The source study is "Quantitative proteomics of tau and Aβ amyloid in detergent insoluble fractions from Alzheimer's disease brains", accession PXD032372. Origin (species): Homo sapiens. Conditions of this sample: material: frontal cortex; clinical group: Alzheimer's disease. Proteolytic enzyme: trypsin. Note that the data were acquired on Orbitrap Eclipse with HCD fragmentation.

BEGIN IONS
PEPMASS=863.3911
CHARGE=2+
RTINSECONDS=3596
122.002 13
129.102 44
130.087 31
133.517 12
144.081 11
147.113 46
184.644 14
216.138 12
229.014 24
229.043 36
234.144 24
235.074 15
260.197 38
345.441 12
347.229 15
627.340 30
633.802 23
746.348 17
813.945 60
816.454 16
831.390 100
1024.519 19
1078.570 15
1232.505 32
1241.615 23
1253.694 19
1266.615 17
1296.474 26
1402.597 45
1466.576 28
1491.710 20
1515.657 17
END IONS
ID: SM[Oxidation]SYYFDRDDVALK, 99%
Elemental formula: C76H112N18O26S | Intensity explained: 54% | Taxon: Homo sapiens | Termini: one end was not made by the enzyme | Order not shown by the fragments: S1-M2, S3-Y4, F6-D7, R8-D10, V11-A12
Explained peaks: [(129.102, "y1-H2O"), (130.087, "y1-NH3"), (147.113, "y1"), (235.074, "b2"), (260.197, "y2"), (746.348, "y12 2+"), (816.454, "y7"), (831.390, "precursor-CH4SO 2+"), (1078.570, "y9"), (1241.615, "y10"), (1296.474, "b10"), (1402.597, "b12-CH4SO"), (1466.576, "b12"), (1491.710, "y12")]